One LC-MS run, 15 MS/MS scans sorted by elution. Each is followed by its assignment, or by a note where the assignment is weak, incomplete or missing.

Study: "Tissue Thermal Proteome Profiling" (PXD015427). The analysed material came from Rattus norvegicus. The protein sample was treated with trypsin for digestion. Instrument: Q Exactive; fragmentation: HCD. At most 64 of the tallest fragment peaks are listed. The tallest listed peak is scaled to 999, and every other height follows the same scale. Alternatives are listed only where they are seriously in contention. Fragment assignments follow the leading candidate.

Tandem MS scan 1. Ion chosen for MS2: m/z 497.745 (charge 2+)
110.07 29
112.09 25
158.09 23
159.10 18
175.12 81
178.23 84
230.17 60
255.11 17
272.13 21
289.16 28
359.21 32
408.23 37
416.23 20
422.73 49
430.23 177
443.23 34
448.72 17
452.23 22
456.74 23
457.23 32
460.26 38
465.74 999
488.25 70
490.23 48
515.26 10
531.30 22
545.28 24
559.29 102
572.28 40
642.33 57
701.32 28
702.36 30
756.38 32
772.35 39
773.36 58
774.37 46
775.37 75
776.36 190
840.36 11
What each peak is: no assignments
Likeliest peptide: unidentified

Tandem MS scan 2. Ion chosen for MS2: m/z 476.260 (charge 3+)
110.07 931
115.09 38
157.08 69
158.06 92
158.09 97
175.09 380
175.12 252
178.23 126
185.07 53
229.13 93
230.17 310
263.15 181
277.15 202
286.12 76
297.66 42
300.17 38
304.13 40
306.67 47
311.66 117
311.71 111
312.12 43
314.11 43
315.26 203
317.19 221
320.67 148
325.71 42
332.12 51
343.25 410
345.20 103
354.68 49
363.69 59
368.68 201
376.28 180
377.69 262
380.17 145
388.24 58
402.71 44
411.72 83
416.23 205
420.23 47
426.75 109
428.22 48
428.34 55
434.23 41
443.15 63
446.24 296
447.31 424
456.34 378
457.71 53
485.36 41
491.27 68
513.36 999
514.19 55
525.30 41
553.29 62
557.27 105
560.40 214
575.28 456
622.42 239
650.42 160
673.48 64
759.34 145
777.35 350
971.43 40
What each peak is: no assignments
Likeliest peptide: no peptide assigned

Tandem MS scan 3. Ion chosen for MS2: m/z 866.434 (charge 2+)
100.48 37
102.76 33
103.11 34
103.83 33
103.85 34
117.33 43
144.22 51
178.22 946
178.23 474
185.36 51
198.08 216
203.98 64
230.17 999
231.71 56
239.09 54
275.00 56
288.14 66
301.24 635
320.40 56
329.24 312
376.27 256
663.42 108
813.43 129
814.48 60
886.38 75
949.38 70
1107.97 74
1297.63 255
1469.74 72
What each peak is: no assignments
Likeliest peptide: unknown

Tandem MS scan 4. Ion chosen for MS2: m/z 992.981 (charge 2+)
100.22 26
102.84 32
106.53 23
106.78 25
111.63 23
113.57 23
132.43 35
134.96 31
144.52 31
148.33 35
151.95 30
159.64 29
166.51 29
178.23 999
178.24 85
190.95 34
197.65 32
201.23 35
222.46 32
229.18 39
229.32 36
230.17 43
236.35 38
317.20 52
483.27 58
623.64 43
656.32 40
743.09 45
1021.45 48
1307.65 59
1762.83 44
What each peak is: no assignments
Likeliest peptide: no confident match

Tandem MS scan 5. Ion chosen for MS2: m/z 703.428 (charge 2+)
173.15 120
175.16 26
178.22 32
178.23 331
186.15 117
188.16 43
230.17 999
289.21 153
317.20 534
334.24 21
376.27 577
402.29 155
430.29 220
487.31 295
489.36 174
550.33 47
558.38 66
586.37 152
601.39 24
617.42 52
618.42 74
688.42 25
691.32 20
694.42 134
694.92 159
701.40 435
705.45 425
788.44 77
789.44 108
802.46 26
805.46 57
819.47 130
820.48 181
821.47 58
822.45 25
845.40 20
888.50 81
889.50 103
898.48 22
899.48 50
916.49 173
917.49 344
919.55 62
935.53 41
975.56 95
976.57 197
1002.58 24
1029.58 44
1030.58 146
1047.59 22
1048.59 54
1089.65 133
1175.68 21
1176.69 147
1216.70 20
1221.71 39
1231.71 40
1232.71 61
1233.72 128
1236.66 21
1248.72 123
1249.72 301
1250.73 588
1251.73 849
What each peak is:
230.17 → intact tag
289.21 → a1
317.20 → b1
376.27 → y1
402.29 → a2
430.29 → b2
487.31 → b3
489.36 → y2
558.38 → a4
586.37 → b4
617.42 → y3
618.42 → y3 iso1
701.40 → b5
788.44 → b6
789.44 → b6 iso1
819.47 → y5
820.48 → y5 iso1
888.50 → a7
889.50 → a7 iso1
898.48 → b7-H2O
899.48 → b7-H2O iso1
916.49 → b7
917.49 → b7 iso1
975.56 → y7
976.57 → y7 iso1
1029.58 → b8
1030.58 → b8 iso1
Likeliest peptide: [TMT6plex]-SLGVDSQIK[TMT6plex] via the M+1 peak - fairly confident, 90%
Order not shown by the fragments: none

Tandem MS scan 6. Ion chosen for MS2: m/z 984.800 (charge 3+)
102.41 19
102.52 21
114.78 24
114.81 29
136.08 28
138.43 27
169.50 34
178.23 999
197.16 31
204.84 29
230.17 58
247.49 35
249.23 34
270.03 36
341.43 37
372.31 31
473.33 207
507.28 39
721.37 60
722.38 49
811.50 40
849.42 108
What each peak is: no assignments
Likeliest peptide: unassigned

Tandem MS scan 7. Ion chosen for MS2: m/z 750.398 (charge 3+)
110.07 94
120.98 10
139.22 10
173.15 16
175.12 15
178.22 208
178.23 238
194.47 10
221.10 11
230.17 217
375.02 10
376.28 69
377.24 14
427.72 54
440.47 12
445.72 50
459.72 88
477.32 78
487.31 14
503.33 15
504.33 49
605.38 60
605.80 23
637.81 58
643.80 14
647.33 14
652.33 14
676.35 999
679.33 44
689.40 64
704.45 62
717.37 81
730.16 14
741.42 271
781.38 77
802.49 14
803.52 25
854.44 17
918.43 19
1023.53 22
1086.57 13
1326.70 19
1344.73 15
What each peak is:
110.07 → immonium H
230.17 → intact tag
376.28 → y1
459.72 → b5^2
487.31 → y2-NH3
504.33 → y2
605.38 → y3
637.81 → b9^2
652.33 → b3
679.33 → b10-H2O^2
704.45 → y4
717.37 → b4-CH4SO
781.38 → b4
803.52 → y5
854.44 → b5-CH4SO
918.43 → b5
Likeliest peptide: [TMT6plex]-QM[Oxidation]FEHIGADTAVVTQK[TMT6plex] - fairly confident, 90%
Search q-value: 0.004; Protein: Disintegrin and metalloproteinase domain-containing protein 2 (Adam2, Q63202); Order not shown by the fragments: Q1-F3, I6-D9, T10-A11

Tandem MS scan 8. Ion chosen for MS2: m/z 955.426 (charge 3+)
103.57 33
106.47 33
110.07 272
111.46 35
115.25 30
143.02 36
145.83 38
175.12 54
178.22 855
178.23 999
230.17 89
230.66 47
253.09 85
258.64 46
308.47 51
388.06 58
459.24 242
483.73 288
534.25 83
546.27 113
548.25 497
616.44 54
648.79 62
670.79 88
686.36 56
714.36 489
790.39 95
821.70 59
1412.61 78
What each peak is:
110.07 → immonium H
175.12 → y1
230.17 → intact tag
253.09 → int(HD)
459.24 → b3
483.73 → b8^2
546.27 → b4
548.25 → b9^2
670.79 → b11^2
686.36 → a6
714.36 → b6
790.39 → y6
Likeliest peptide: [TMT6plex]-GGDSPAHDEMNLSEEEFPQFENR - fairly confident, 90%
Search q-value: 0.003; Protein: Tudor domain-containing protein 6 (Tdrd6, D3ZXQ5); Order not shown by the fragments: G1-D3, P5-A6, H7-D8, M10-N11, L12-F17, P18-N22

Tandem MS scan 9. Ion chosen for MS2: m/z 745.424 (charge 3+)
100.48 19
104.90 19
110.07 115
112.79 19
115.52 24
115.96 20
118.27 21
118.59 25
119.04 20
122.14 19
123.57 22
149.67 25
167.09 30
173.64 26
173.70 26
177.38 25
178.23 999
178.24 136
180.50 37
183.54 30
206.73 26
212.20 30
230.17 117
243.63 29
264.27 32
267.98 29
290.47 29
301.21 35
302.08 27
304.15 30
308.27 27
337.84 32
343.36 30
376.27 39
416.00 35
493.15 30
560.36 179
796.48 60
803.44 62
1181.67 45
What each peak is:
110.07 → immonium H
230.17 → intact tag
301.21 → b1
376.27 → y1
560.36 → y3
796.48 → b6
803.44 → y5
1181.67 → b10
Likeliest peptide: [TMT6plex]-ALGPVESLQGHLQDPSK[TMT6plex] - leaning, 70%

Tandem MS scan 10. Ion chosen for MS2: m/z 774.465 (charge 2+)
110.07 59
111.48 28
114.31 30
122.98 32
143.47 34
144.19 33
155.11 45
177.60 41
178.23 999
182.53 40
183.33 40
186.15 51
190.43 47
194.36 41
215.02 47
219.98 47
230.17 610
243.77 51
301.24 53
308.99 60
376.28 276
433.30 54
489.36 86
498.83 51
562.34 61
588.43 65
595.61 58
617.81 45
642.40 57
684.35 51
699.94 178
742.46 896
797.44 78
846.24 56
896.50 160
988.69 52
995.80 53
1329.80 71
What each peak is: no assignments
Likeliest peptide: unknown

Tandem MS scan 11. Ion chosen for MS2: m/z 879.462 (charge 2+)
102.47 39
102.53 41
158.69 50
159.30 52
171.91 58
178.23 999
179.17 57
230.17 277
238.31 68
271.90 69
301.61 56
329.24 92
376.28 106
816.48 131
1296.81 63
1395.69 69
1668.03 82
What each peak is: no assignments
Likeliest peptide: not identified

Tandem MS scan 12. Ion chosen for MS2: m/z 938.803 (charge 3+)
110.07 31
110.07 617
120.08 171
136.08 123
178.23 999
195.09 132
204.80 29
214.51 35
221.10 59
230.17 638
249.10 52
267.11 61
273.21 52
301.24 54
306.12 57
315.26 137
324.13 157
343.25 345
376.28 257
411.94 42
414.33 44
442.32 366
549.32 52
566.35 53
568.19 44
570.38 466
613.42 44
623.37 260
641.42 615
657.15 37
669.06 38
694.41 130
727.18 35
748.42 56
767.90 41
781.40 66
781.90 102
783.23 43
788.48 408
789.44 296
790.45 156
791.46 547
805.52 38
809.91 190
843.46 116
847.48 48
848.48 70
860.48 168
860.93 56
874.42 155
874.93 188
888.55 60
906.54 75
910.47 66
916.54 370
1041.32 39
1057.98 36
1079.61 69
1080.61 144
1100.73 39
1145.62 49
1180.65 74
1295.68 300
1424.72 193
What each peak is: no assignments
Likeliest peptide: no reliable match

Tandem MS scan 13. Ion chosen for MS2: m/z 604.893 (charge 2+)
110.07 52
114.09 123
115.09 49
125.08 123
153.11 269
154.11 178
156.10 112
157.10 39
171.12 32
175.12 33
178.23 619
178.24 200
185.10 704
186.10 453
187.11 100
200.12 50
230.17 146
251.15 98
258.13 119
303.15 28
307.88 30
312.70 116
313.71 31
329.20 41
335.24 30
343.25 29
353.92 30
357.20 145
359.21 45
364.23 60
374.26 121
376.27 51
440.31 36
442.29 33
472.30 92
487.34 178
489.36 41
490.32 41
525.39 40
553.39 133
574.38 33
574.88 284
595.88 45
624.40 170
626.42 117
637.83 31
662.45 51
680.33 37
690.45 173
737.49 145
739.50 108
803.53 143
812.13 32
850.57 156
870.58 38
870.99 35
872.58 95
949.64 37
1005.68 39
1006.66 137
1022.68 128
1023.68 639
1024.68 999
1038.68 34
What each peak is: no assignments
Likeliest peptide: not identified

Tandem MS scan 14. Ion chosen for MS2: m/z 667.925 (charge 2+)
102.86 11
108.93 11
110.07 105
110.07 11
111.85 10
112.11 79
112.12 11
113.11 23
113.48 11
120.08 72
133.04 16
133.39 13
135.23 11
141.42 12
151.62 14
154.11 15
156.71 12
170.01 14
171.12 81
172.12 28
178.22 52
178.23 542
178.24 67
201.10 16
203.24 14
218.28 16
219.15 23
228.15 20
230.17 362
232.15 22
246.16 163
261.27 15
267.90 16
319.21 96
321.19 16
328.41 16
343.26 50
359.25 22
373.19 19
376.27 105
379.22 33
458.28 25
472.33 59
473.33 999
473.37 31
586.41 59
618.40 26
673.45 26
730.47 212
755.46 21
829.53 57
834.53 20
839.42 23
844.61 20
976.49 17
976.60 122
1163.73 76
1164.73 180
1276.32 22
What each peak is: no assignments
Likeliest peptide: none found

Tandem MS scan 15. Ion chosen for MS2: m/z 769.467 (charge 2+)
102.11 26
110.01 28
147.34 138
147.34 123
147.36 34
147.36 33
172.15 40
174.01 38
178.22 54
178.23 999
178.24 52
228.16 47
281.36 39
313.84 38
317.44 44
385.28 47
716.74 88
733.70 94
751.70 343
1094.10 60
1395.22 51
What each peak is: no assignments
Likeliest peptide: none found